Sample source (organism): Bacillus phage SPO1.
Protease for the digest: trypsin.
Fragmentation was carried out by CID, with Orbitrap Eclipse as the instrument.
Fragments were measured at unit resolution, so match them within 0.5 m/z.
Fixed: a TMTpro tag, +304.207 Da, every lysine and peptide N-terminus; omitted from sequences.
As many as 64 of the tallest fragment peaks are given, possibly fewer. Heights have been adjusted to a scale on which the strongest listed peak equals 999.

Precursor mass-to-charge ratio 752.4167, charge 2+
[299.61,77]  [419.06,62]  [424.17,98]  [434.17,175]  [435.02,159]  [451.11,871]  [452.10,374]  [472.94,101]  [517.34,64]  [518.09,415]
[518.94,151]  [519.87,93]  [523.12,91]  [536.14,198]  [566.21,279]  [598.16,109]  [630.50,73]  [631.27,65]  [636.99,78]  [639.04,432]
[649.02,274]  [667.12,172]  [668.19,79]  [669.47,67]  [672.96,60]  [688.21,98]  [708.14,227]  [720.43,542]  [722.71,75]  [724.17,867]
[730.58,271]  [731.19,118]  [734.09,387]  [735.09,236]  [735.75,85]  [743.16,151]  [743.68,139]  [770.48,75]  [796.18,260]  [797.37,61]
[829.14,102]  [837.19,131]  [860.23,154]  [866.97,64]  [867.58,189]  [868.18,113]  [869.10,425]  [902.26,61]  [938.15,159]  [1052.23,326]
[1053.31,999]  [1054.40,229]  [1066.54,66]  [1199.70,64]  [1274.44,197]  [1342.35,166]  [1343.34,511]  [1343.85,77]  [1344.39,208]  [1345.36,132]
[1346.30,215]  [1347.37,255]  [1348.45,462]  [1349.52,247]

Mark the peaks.
451.11 (y1 +K) | 566.21 (y2 +D) | 708.14 (y4 +AA) | 837.19 (y5 +E) | 419.06 (y5^2) | 1052.23 (y7 +SQ) | 667.12 (b3 +FSQ) | 796.18 (b4 +E) | 1053.31 (b7 +AAD) | 424.17 (a1) | 743.16 (p-H2O^2) | 668.19 (b3 M+1) | 797.37 (b4 M+1) | 1054.40 (b7 M+1)

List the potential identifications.
FSQEAADK
ID confidence: secure